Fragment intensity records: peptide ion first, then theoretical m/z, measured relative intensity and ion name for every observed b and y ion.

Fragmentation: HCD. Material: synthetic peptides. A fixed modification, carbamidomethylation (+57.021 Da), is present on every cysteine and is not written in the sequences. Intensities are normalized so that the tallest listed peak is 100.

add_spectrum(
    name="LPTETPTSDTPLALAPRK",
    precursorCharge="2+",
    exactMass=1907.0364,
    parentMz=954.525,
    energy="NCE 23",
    peaks=[(1366.769, 100.0, "y13+"), (542.282, 86.0, "b5+"), (942.441, 66.0, "b9+"), (897.983, 64.0, "y17++"), (966.609, 59.0, "y9+"), (471.304, 47.0, "y4+"), (849.457, 47.0, "y16++"), (400.267, 39.0, "y3+"), (734.412, 30.0, "y14++"), (683.888, 29.0, "y13++"), (865.562, 25.0, "y8+"), (1437.747, 22.0, "b14+"), (441.234, 20.0, "b4+"), (584.388, 16.0, "y5+"), (1467.817, 16.0, "y14+"), (798.933, 14.0, "y15++"), (881.473, 12.0, "b17++"), (211.144, 8.0, "b2+"), (1043.489, 8.0, "b10+"), (312.192, 5.0, "b3+"), (655.425, 5.0, "y6+"), (740.383, 5.0, "b7+"), (1081.636, 5.0, "y10+"), (1508.784, 5.0, "b15+"), (827.415, 4.0, "b8+")]
)

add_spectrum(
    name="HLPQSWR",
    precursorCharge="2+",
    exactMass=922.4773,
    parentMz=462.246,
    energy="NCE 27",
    peaks=[(673.342, 100.0, "y5+"), (251.150, 49.0, "b2+"), (786.426, 7.0, "y6+"), (337.174, 4.0, "y5++"), (175.119, 2.0, "y1+"), (393.716, 2.0, "y6++")]
)

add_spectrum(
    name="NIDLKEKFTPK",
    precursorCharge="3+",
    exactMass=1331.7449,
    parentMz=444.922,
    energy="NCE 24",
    peaks=[(553.316, 100.0, "y9++"), (609.858, 21.0, "y10++"), (495.803, 12.0, "y8++"), (228.134, 7.0, "b2+"), (244.166, 7.0, "y2+"), (545.301, 3.0, "b9++"), (749.419, 3.0, "y6+"), (345.213, 2.0, "y3+"), (492.282, 2.0, "y4+"), (147.113, 1.0, "y1+"), (620.377, 1.0, "y5+")]
)

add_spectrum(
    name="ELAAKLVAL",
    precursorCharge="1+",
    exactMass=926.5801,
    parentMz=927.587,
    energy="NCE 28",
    peaks=[(725.456, 100.0, "b7+"), (626.387, 83.0, "b6+"), (796.493, 46.0, "b8+"), (385.208, 24.0, "b4+"), (513.303, 22.0, "b5+"), (314.171, 17.0, "b3+"), (543.386, 13.0, "y5+"), (614.424, 7.0, "y6+"), (685.461, 5.0, "y7+"), (243.134, 4.0, "b2+"), (415.292, 1.0, "y4+")]
)

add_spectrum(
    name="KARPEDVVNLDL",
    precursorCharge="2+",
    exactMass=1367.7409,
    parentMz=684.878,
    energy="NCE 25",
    peaks=[(619.330, 100.0, "b11++"), (561.817, 52.0, "b10++"), (505.275, 32.0, "b9++"), (895.500, 21.0, "b8+"), (1009.543, 16.0, "b9+"), (247.129, 11.0, "y2+"), (796.431, 8.0, "b7+"), (448.253, 7.0, "b8++"), (697.363, 7.0, "b6+"), (200.139, 6.0, "b2+"), (1122.627, 6.0, "b10+"), (360.213, 5.0, "y3+"), (356.240, 4.0, "b3+"), (474.256, 4.0, "y4+"), (398.719, 3.0, "b7++"), (132.102, 2.0, "y1+"), (349.185, 2.0, "b6++")]
)

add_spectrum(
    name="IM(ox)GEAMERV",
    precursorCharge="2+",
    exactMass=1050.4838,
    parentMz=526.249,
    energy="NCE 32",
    peaks=[(791.372, 100.0, "y7+"), (605.308, 29.0, "y5+"), (938.407, 18.0, "y8+"), (261.127, 14.0, "b2+"), (534.270, 10.0, "y4+"), (469.707, 9.0, "y8++"), (734.350, 8.0, "y6+"), (403.230, 6.0, "y3+"), (274.187, 5.0, "y2+"), (318.148, 3.0, "b3+"), (118.086, 1.0, "y1+"), (447.191, 1.0, "b4+")]
)

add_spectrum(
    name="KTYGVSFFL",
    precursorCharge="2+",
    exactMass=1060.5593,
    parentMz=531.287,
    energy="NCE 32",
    peaks=[(783.404, 100.0, "b7+"), (279.170, 74.0, "y2+"), (132.102, 57.0, "y1+"), (930.472, 39.0, "b8+"), (549.303, 26.0, "b5+"), (636.335, 23.0, "b6+"), (393.213, 7.0, "b3+"), (513.271, 5.0, "y4+"), (230.150, 4.0, "b2+")]
)

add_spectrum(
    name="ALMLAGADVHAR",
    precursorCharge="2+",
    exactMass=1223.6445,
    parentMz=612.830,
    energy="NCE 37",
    peaks=[(796.406, 100.0, "y8+"), (725.369, 86.0, "y7+"), (185.128, 60.0, "b2+"), (482.283, 51.0, "y4+"), (909.490, 42.0, "y9+"), (316.169, 36.0, "b3+"), (1040.531, 26.0, "y10+"), (175.119, 17.0, "y1+"), (597.310, 12.0, "y5+"), (383.215, 9.0, "y3+"), (668.347, 9.0, "y6+"), (246.156, 7.0, "y2+"), (363.188, 5.0, "y7++"), (398.707, 5.0, "y8++"), (429.253, 3.0, "b4+"), (455.249, 3.0, "y9++"), (334.677, 2.0, "y6++")]
)

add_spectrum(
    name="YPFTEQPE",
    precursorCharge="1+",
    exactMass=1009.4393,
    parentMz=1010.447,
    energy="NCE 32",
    peaks=[(766.341, 100.0, "b6+"), (245.113, 98.0, "y2+"), (261.123, 67.0, "b2+"), (638.282, 65.0, "b5+"), (408.192, 55.0, "b3+"), (509.239, 55.0, "b4+"), (148.060, 18.0, "y1+"), (847.383, 15.0, "y7+"), (373.172, 12.0, "y3+")]
)

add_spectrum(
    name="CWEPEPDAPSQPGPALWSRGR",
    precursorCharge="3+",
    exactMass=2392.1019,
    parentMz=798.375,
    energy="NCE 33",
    peaks=[(959.482, 100.0, "y18++"), (740.394, 92.0, "y14++"), (846.434, 51.0, "y16++"), (347.117, 36.0, "b2+"), (476.160, 25.0, "b3+"), (704.876, 21.0, "y13++"), (797.908, 12.0, "y15++"), (1024.003, 12.0, "y19++"), (548.804, 10.0, "y10++"), (175.119, 5.0, "y1+"), (910.956, 5.0, "y17++"), (656.349, 3.0, "y12++"), (1096.601, 3.0, "y10+"), (232.140, 1.0, "y2+")]
)